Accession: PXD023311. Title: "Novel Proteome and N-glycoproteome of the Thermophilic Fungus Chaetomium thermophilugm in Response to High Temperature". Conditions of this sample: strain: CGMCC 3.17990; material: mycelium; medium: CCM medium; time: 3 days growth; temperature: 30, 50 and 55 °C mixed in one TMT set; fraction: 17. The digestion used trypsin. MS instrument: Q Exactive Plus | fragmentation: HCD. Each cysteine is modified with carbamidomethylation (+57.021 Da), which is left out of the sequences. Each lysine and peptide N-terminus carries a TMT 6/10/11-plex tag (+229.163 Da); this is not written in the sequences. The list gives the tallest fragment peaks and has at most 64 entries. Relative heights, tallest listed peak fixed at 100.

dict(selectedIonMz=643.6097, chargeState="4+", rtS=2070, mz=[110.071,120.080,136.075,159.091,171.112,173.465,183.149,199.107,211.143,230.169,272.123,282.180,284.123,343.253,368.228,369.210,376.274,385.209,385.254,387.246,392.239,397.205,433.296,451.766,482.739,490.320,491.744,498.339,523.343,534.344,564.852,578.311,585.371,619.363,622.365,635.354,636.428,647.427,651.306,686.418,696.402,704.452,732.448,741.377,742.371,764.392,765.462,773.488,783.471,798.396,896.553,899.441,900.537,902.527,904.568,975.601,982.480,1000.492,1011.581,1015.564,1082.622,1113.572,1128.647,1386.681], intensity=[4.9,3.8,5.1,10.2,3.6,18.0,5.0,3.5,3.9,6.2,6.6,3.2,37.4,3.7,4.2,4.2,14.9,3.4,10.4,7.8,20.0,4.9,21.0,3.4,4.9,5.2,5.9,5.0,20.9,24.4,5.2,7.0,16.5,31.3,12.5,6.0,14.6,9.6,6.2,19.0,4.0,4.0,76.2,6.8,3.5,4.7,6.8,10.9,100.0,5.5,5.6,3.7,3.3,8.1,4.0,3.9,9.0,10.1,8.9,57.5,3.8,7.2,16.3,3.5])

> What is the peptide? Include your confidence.
* QYGYGTTIWSPLASGLLTGK [99%]

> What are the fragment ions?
{"136.075": "imm. Y", "159.091": "imm. W", "230.169": "cleaved tag", "376.274": "y1+", "433.296": "y2+", "534.344": "y3+", "578.311": "b3+", "647.427": "y4+", "741.377": "b4+", "798.396": "b5+", "899.441": "b6+", "904.568": "y7+", "975.601": "y8+", "982.480": "b7-H2O+", "1000.492": "b7+", "1113.572": "b8+", "1386.681": "b10+"}